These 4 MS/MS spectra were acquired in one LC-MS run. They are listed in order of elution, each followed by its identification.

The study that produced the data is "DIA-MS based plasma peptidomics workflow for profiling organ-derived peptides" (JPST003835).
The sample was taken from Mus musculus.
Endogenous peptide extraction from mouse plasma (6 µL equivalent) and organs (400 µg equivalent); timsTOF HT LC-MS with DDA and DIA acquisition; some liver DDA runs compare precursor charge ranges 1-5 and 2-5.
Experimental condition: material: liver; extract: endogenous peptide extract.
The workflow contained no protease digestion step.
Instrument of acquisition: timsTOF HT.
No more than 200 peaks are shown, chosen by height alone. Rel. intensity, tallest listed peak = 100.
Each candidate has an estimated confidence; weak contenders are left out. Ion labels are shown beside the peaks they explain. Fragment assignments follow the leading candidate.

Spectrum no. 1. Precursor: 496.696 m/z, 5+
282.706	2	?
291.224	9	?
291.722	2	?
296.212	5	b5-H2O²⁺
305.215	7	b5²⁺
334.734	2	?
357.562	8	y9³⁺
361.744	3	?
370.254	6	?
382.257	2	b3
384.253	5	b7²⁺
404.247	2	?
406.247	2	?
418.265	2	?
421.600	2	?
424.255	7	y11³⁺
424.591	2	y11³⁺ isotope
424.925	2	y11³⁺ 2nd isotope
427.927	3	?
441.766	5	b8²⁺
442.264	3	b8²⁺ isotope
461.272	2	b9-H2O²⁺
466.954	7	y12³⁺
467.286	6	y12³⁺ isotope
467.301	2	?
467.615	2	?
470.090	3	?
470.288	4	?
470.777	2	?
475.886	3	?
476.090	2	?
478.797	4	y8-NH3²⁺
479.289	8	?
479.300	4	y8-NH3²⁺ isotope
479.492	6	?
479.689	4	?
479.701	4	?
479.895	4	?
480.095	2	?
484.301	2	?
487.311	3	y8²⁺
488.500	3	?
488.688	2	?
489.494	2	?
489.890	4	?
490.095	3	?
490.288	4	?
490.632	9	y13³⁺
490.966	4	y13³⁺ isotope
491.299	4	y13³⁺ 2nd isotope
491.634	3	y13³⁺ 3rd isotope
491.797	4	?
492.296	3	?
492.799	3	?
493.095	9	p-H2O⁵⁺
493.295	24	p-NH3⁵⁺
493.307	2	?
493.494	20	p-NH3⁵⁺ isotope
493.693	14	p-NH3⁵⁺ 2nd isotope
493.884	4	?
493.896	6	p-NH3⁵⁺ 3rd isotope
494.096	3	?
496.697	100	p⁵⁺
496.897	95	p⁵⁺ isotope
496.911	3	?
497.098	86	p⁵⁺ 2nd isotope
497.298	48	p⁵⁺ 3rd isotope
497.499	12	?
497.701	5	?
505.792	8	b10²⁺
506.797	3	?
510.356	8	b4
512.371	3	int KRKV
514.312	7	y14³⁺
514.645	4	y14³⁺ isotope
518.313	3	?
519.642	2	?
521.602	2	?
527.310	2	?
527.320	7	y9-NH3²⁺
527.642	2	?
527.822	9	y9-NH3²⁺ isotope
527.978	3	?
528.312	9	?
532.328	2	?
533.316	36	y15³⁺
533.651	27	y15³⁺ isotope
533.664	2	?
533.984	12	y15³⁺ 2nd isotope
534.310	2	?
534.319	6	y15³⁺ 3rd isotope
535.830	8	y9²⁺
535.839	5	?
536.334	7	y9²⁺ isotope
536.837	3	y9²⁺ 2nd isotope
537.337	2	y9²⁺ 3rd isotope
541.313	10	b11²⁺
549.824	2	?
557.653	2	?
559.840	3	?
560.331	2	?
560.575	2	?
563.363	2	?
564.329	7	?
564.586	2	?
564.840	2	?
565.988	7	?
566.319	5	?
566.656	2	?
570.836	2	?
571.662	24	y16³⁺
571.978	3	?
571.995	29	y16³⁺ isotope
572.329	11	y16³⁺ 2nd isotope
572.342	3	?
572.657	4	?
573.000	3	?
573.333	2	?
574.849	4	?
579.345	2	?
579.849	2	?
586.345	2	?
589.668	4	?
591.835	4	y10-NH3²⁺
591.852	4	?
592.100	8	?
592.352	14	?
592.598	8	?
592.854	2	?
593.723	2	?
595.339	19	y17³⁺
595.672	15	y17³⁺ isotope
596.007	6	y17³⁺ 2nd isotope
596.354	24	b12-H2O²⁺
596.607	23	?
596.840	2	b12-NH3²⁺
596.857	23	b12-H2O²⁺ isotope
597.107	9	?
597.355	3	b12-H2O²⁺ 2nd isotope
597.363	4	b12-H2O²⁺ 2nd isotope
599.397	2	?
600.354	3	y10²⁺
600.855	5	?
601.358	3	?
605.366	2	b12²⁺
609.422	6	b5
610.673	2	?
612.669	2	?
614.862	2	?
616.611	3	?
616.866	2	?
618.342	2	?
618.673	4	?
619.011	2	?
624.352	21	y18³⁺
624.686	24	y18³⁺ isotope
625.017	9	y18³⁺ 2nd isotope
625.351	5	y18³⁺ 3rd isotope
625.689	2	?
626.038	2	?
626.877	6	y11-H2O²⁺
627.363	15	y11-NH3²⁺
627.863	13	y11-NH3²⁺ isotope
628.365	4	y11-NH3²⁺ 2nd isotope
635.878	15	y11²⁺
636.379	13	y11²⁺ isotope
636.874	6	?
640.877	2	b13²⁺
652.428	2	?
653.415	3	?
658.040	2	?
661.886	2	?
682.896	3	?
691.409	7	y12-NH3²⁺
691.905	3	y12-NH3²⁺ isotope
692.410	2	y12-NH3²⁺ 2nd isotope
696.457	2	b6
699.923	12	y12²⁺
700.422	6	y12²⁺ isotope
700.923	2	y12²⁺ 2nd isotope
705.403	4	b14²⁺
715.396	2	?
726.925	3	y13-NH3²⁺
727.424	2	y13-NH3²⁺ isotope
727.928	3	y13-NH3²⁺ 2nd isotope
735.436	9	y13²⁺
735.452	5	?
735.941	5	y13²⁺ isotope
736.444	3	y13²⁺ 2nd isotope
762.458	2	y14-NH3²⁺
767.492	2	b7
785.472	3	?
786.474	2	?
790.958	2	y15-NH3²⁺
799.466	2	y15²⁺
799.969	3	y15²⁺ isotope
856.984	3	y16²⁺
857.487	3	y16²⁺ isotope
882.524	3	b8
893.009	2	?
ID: PKRKVSADGAAKAEPKRRSARLS
Probability: 99%

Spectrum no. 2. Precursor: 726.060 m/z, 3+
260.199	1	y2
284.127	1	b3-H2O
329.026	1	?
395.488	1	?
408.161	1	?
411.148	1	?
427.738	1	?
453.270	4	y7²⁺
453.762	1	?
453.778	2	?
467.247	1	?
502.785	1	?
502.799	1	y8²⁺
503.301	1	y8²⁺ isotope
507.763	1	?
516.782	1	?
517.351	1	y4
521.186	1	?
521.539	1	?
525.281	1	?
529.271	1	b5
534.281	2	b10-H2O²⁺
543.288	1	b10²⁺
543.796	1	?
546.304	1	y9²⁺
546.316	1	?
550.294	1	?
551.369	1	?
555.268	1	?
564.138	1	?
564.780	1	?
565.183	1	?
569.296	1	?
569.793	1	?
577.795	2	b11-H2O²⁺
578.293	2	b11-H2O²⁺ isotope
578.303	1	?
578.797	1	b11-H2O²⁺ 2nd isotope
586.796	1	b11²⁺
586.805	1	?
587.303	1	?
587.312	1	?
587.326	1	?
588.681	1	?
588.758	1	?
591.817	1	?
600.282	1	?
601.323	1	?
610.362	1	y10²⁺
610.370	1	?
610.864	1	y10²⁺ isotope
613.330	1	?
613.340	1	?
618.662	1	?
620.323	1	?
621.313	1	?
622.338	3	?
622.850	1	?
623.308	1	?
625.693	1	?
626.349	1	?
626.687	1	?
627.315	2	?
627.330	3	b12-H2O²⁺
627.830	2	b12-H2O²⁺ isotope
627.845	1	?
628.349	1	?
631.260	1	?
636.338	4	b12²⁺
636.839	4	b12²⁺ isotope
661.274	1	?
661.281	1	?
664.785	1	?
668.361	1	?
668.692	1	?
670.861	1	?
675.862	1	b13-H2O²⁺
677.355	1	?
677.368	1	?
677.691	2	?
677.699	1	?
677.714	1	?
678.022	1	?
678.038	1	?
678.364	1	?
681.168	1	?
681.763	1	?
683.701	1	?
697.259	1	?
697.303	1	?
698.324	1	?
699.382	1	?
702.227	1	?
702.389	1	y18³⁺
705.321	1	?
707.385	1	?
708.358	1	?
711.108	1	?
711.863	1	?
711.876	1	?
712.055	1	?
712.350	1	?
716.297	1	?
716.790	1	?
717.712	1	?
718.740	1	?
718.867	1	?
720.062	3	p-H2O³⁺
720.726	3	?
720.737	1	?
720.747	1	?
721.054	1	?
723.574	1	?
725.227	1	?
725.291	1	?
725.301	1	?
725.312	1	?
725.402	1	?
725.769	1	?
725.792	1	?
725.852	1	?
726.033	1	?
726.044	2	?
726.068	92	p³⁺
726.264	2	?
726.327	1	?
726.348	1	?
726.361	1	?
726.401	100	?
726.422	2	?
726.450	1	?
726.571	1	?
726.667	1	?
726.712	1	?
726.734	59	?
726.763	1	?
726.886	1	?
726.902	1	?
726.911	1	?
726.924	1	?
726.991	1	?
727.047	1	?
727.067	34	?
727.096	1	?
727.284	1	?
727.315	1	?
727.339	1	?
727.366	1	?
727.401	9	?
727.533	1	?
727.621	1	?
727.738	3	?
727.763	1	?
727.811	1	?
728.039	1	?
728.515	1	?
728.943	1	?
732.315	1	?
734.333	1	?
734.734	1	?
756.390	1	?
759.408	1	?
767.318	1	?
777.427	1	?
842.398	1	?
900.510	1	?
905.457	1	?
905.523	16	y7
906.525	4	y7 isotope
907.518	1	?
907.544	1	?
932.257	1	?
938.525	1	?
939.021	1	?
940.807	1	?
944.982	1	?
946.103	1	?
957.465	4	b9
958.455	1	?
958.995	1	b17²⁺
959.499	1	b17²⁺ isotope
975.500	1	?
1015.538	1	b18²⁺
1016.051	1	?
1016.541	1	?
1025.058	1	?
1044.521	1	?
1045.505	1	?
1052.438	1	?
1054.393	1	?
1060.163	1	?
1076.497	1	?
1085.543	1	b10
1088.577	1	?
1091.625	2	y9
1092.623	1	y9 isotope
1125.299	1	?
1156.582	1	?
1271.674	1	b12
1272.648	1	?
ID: ATEARPTTEKSVPYQRTLK
Probability: 90%

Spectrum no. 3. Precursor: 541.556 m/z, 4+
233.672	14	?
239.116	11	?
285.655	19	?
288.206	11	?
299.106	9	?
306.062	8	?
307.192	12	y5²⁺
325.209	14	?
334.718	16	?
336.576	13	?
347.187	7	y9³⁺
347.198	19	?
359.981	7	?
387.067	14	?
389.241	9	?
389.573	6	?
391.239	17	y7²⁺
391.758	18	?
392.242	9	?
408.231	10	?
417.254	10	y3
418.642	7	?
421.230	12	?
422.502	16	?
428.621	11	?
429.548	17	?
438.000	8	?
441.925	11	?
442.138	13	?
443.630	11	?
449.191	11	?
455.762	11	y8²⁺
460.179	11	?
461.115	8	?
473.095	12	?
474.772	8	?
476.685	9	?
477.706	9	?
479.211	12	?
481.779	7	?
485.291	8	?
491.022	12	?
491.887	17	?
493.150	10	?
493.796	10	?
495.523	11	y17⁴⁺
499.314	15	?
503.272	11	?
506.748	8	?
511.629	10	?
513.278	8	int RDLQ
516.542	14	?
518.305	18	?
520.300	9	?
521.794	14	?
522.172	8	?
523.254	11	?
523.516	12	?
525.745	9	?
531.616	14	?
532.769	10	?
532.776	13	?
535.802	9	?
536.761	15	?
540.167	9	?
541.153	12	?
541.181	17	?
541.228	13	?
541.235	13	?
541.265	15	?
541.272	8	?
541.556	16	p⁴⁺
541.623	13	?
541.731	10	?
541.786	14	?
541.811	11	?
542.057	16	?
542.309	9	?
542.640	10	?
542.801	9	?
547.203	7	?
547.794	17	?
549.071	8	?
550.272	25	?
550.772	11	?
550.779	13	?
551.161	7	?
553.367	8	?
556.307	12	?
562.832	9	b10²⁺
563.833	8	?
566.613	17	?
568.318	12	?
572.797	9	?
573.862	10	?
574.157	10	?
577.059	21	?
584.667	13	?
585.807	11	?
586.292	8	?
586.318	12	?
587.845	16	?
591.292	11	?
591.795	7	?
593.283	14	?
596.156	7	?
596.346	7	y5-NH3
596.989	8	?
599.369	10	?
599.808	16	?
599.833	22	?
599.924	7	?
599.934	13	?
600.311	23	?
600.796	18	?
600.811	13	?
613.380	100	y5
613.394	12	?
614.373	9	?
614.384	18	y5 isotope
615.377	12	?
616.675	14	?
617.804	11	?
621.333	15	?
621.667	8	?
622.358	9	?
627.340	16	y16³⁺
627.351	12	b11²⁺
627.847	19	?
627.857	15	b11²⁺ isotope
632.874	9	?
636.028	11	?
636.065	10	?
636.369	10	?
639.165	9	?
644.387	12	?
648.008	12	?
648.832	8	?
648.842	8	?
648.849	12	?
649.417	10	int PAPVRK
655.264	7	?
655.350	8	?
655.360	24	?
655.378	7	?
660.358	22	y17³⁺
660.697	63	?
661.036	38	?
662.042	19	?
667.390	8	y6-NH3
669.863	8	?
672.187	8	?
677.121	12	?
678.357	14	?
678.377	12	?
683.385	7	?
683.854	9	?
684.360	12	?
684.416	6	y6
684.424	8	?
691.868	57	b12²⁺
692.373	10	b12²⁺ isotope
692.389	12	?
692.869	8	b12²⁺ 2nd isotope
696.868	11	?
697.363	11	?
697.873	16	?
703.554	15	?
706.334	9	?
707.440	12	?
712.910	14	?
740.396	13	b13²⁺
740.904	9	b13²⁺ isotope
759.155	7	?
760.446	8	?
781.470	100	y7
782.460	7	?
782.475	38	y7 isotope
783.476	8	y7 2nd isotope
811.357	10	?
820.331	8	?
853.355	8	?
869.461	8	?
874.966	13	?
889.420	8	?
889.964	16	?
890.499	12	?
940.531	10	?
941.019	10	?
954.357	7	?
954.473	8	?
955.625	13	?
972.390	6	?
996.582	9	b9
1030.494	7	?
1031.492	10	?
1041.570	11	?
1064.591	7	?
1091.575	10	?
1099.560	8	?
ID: AIVAEKRDLQEEPAPVRKN
Probability: 90%

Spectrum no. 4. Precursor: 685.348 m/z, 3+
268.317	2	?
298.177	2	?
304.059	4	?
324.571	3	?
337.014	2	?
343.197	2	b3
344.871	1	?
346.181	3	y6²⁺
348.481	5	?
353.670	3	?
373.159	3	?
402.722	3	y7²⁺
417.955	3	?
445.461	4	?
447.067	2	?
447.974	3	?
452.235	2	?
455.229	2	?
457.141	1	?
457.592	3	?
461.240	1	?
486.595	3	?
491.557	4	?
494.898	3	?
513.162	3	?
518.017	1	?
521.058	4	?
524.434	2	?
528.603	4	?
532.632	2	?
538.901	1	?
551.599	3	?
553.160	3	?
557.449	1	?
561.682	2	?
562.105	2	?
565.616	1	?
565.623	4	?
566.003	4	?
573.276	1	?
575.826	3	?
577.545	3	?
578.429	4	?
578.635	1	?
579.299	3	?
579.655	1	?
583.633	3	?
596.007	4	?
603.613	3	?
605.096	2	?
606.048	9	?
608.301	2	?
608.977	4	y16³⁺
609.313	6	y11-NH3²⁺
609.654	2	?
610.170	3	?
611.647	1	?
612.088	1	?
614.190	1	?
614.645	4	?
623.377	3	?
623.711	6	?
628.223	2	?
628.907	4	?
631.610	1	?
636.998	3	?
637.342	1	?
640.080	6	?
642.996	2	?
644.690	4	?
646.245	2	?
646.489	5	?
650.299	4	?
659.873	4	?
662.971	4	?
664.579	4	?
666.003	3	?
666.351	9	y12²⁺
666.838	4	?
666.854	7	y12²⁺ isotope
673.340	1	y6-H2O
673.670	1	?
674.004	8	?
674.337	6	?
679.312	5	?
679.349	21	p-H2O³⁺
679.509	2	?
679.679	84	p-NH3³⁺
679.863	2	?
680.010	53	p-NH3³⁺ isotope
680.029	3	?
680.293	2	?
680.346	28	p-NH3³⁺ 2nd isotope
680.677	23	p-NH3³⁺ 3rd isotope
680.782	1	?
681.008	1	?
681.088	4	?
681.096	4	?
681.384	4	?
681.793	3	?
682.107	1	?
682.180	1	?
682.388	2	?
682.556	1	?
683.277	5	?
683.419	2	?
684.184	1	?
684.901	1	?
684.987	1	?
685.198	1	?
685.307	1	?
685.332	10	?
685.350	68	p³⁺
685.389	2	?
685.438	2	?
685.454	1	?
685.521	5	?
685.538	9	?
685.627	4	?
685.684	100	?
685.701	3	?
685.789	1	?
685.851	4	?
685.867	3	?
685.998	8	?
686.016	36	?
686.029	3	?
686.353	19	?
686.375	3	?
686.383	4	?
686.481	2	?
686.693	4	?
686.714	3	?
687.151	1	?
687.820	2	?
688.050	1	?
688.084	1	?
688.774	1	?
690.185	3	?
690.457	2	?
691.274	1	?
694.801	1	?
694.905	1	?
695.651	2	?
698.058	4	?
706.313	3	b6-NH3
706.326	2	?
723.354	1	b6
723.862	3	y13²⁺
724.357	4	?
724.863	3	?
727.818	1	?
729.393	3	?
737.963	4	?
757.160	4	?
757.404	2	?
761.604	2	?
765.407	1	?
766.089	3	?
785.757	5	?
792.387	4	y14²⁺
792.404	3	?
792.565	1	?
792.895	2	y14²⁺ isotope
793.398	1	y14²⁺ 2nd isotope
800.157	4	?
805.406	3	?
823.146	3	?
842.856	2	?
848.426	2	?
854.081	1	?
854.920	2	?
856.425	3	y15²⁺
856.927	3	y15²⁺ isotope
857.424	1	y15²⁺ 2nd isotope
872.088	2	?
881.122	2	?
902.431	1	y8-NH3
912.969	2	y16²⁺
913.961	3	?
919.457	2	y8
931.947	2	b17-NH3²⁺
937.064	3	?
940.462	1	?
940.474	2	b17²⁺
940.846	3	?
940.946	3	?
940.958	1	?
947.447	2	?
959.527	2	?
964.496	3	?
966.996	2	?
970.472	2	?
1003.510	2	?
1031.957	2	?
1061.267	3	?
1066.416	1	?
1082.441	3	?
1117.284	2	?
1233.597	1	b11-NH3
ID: QTIQHDPLTTDLRSSADR
Probability: 90%